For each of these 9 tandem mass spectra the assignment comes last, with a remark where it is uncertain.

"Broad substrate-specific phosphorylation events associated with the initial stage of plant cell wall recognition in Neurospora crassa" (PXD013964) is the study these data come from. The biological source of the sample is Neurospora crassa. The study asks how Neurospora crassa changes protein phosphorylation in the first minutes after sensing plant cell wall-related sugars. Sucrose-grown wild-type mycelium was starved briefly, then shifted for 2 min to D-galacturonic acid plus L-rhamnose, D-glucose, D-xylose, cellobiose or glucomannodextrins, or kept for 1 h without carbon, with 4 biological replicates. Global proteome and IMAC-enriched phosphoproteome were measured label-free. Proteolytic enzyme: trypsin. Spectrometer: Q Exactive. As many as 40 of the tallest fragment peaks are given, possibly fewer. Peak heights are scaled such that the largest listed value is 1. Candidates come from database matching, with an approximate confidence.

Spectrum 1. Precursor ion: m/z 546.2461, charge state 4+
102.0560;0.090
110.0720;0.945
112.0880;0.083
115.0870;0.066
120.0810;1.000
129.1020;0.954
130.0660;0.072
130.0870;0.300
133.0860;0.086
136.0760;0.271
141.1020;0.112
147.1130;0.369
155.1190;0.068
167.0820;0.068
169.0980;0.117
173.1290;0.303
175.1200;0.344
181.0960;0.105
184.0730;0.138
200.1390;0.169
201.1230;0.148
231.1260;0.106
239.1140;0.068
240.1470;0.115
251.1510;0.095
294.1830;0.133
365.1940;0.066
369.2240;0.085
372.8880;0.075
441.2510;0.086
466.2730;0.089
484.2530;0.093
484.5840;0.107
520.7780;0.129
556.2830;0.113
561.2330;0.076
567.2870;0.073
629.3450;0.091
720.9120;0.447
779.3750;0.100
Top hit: NLHTTPAVKHES(ph)DDDFFK selected as M+1, good, 85%; or anything else, speculative, 15%
Monoisotopic mass: 2179.9576 Da
Bonds covered: 6 of 17
Protein's organism: Neurospora crassa
Annotated peaks:
E immonium: 102.0560
H immonium: 110.0720
F immonium: 120.0810
y1-18: 129.1020
y1-17: 130.0870
int(PA-28): 141.1020
y1: 147.1130
int(PA): 169.0980
a2: 200.1390
int(HT): 239.1140
int(LH): 251.1510
y2: 294.1830
b3: 365.1940
y3: 441.2510
y4: 556.2830
y9-98^2+: 561.2330
b5: 567.2870

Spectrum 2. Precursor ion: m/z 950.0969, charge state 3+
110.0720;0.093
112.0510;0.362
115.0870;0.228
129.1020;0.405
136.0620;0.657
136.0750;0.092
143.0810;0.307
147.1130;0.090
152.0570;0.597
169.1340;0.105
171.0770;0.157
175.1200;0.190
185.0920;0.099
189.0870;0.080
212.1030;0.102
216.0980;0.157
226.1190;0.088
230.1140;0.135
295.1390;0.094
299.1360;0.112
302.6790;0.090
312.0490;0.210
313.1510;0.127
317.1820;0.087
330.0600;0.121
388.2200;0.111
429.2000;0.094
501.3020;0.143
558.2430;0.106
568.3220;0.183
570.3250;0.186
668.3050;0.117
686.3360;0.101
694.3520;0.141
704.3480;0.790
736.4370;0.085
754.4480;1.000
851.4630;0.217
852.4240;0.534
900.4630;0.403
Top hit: AASTNGSDSSATLKASTEST(ph)PVPTTEEK selected as M+1, speculative, 25%; or AASTNGSDSSATLKASTES(ph)TPVPTTEEK selected as M+1, speculative, 15%; or AASTNGSDSSATLKAST(ph)ESTPVPTTEEK selected as M+1, speculative, 5%; or AASTNGSDSSATLKAS(ph)TESTPVPTTEEK selected as M+1, speculative, 5%; or anything else, tentative, 50%
Annotated peaks, taking the likeliest candidate:
a2: 115.0870
y1-18: 129.1020
b2: 143.0810
y1: 147.1130
b3-18: 212.1030
b3: 230.1140
b4-18: 313.1510
int(KAST): 388.2200
int(PTTE): 429.2000
int(PTTEE): 558.2430
y6-18: 686.3360
y6: 704.3480
y8: 900.4630

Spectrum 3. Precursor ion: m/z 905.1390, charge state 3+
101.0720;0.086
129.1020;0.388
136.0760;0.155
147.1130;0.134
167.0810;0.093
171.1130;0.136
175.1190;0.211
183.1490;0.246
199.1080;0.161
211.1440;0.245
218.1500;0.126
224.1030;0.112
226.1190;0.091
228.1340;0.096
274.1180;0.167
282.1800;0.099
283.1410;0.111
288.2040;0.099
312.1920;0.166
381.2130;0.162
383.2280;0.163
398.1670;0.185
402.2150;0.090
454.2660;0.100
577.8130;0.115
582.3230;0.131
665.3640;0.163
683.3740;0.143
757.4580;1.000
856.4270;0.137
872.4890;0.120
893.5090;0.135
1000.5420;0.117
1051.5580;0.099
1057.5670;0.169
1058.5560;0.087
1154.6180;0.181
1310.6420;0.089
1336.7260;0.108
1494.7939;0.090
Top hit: TPIAAGATPIVQSALS(ph)PGGADPTTAVLR selected as M+1, good, 95%
Monoisotopic mass: 2711.3895 Da
Bonds covered: 14 of 27
Protein's organism: Neurospora crassa
Annotated peaks:
Q immonium: 101.0720
a2: 171.1130
y1: 175.1190
int(PI-28): 183.1490
b2: 199.1080
int(PI): 211.1440
int(VQ): 228.1340
int(PIA): 282.1800
int(PGGA): 283.1410
y2: 288.2040
b3: 312.1920
b4: 383.2280
int(PGGAD): 398.1670
b5: 454.2660
y12^2+: 577.8130
b7: 582.3230
b8-18: 665.3640
b8: 683.3740
y7: 757.4580
y8: 872.4890
b10: 893.5090
y10: 1000.5420
y11: 1057.5670
y12: 1154.6180
y14-98: 1336.7260
y16-98: 1494.7939

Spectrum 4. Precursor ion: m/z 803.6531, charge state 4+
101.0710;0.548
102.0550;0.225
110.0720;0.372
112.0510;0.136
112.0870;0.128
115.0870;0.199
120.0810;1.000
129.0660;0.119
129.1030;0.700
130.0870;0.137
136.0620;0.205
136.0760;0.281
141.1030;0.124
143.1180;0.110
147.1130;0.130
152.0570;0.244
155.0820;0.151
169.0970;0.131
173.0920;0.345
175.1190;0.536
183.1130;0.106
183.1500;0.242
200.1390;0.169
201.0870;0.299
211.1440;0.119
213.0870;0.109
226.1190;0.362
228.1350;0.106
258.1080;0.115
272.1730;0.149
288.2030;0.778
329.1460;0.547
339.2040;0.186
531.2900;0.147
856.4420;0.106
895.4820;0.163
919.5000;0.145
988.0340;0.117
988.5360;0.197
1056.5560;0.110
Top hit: AEQVPQLAYHHSAFLPRPAS(ph)IAVDQDLR selected as M+2, tentative, 60%; or AEQVPQLAYHHS(ph)AFLPRPASIAVDQDLR selected as M+2, speculative, 20%; or anything else, speculative, 20%
Annotated peaks, taking the likeliest candidate:
Q immonium: 101.0710
E immonium: 102.0550
H immonium: 110.0720
R-17 immonium: 112.0870
F immonium: 120.0810
Y immonium: 136.0760
int(PA-28): 141.1030
int(PA): 169.0970
a2: 173.0920
y1: 175.1190
int(LP-28): 183.1500
int(QV-28): 200.1390
b2: 201.0870
int(LP): 211.1440
int(PQ): 226.1190
int(QV): 228.1350
int(EQ): 258.1080
y2: 288.2030
b3: 329.1460
int(PQL): 339.2040
y4: 531.2900
y17-98^2+: 919.5000
y18-98^2+: 988.0340
y18-98^2+ isotope: 988.5360
y19-98^2+: 1056.5560

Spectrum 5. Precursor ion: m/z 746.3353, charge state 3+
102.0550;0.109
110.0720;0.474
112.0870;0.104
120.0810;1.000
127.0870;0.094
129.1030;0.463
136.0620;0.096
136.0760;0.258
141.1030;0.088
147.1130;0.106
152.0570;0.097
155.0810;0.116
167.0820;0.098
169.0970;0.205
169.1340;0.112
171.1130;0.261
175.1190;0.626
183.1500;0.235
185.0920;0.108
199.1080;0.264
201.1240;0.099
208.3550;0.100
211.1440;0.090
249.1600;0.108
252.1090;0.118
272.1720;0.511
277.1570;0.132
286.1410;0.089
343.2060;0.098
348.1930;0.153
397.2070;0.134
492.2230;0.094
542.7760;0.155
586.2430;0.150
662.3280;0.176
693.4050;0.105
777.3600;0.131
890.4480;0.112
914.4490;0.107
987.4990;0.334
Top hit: NHNHT(ph)PLSGGGPPLDAVAMDR selected as M+1, fair, 80%; or NHNHTPLS(ph)GGGPPLDAVAMDR selected as M+1, speculative, 5%
Protein's organism: Neurospora crassa
Annotated peaks, taking the likeliest candidate:
H immonium: 110.0720
R-17 immonium: 112.0870
y1: 175.1190
b2: 252.1090
int(DAV): 286.1410
int(PLDA): 397.2070
y4: 492.2230
y10^2+: 542.7760
b5-98: 586.2430
y6: 662.3280
y7: 777.3600
y8: 890.4480
y9: 987.4990

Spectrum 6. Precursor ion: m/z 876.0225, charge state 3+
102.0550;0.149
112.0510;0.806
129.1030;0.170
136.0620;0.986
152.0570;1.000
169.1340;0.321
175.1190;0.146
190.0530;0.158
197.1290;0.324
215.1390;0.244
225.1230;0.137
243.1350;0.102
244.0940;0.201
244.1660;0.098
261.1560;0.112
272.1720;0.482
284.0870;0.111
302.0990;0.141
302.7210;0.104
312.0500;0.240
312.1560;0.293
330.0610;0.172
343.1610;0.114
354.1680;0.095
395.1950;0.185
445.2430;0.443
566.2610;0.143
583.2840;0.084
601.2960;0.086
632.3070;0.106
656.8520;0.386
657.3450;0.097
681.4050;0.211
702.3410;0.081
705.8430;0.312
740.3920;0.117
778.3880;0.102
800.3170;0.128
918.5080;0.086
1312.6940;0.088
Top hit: ELEGDEAGTGTPVDTS(ph)SVTSS(ph)PSNK selected as M+1, speculative, 15%; or ELEGDEAGTGTPVDTSS(ph)VTSS(ph)PSNK selected as M+1, speculative, 10%; or ELEGDEAGTGTPVDT(ph)SSVTSS(ph)PSNK selected as M+1, speculative, 10%; or ELEGDEAGTGT(ph)PVDTSSVTSS(ph)PSNK selected as M+1, speculative, 10%; or anything else, tentative, 55%
Annotated peaks, taking the likeliest candidate:
a1: 102.0550
y1-18: 129.1030
a2: 215.1390
b2-18: 225.1230
b2: 243.1350
y2: 261.1560
b3-18: 354.1680
y4: 445.2430
y6-98: 601.2960
y7-98: 702.3410
y7: 800.3170

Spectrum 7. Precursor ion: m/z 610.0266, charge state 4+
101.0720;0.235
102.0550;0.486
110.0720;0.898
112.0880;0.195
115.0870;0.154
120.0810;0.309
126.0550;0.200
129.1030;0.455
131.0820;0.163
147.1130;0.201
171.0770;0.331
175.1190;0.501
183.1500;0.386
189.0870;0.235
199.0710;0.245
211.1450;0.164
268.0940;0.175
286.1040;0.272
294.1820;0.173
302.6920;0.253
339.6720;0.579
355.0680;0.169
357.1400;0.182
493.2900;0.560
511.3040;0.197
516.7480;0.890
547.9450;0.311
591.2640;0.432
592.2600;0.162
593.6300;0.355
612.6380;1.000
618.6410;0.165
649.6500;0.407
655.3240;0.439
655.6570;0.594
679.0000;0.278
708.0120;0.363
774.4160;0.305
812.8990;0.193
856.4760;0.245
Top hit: ESSAQGHSSRPIS(ph)PAADREMSR selected as M+1, speculative, 30%; or ESSAQGHS(ph)SRPISPAADREMSR selected as M+1, speculative, 5%; or ESSAQGHSS(ph)RPISPAADREMSR selected as M+1, speculative, 5%; or ES(ph)SAQGHSSRPISPAADREMSR selected as M+1, speculative, 5%; or anything else, tentative, 55%
Annotated peaks, taking the likeliest candidate:
Q immonium: 101.0720
a1: 102.0550
H immonium: 110.0720
R-17 immonium: 112.0880
y1: 175.1190
a2: 189.0870
b2-18: 199.0710
b3-18: 286.1040
y5^2+: 339.6720
b4-18: 357.1400
y9^2+: 516.7480

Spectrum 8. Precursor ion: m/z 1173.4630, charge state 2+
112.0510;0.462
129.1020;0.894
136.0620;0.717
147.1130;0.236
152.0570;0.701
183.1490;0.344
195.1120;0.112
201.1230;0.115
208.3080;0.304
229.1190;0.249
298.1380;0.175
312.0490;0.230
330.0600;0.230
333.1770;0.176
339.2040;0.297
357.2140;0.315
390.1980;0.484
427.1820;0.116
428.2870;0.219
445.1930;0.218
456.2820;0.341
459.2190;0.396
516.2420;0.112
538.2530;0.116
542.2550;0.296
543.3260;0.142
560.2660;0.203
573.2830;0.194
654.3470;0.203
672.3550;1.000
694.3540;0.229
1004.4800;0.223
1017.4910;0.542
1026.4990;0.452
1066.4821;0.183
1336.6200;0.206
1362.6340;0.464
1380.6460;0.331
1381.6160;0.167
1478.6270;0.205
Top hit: KVEVSEPLS(ph)GSES(ph)AGATS(ph)GGEK, speculative, 35%; or KVEVSEPLSGS(ph)ES(ph)AGATS(ph)GGEK, speculative, 35%; or KVEVSEPLS(ph)GS(ph)ESAGATS(ph)GGEK, speculative, 15%; or anything else, speculative, 15%
Protein's organism: Neurospora crassa
Annotated peaks, taking the likeliest candidate:
y1-18: 129.1020
y1: 147.1130
y3: 333.1770
b3-18: 339.2040
b3: 357.2140
y4: 390.1980
a4: 428.2870
int(EVSE): 445.1930
b4: 456.2820
y5-98: 459.2190
y6-98: 560.2660
b6-18: 654.3470
b6: 672.3550

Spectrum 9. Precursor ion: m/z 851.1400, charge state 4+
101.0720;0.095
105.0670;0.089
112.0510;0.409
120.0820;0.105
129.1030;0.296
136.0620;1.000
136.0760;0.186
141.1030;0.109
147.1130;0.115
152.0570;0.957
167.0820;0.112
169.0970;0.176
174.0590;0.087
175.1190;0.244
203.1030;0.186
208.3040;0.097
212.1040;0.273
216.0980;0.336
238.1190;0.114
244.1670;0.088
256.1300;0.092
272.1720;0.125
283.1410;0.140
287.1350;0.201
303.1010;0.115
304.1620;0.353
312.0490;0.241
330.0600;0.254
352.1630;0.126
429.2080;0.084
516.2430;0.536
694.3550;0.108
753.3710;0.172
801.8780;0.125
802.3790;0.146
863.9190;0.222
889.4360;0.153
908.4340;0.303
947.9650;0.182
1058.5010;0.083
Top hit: SQAAAASGASSPAPNAS(ph)PAPASSAYNKPYTGDVEK selected as M+1, speculative, 30%; or SQAAAASGASS(ph)PAPNASPAPASSAYNKPYTGDVEK selected as M+1, speculative, 20%; or SQAAAAS(ph)GASSPAPNASPAPASSAYNKPYTGDVEK selected as M+1, speculative, 5%; or anything else, tentative, 45%
Annotated peaks, taking the likeliest candidate:
Q immonium: 101.0720
y1-18: 129.1030
Y immonium: 136.0760
y1: 147.1130
b2: 216.0980
int(SPA-18): 238.1190
int(SPA): 256.1300
int(APN): 283.1410
b3: 287.1350
b5: 429.2080
y16^2+: 863.9190
y8: 908.4340
y18^2+: 947.9650